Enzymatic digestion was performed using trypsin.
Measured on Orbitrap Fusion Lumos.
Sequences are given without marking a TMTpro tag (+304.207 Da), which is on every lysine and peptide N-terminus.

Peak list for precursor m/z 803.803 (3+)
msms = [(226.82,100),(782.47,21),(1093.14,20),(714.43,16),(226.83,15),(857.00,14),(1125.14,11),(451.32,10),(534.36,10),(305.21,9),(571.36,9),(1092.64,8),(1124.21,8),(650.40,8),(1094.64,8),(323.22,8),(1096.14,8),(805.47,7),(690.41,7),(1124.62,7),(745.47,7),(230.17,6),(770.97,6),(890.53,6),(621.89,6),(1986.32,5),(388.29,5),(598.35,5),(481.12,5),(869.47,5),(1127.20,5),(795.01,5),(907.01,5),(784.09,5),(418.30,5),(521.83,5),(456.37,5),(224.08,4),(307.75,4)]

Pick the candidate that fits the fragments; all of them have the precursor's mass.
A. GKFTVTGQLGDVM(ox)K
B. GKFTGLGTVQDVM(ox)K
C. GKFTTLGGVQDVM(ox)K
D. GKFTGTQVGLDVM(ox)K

Choice A (GKFTVTGQLGDVM(ox)K).

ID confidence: very high, 99%
Annotated peaks: 451.32 y1; 598.35 y2; 869.47 y5; 521.83 b4++; 571.36 b5++; 621.89 b6++; 650.40 b7++; 714.43 b8++; 770.97 b9++; 857.00 b11++; 534.36 y2-CH4SO; 805.47 y5-CH4SO; 782.47 prec-CH4SO+++; 305.21 tag ion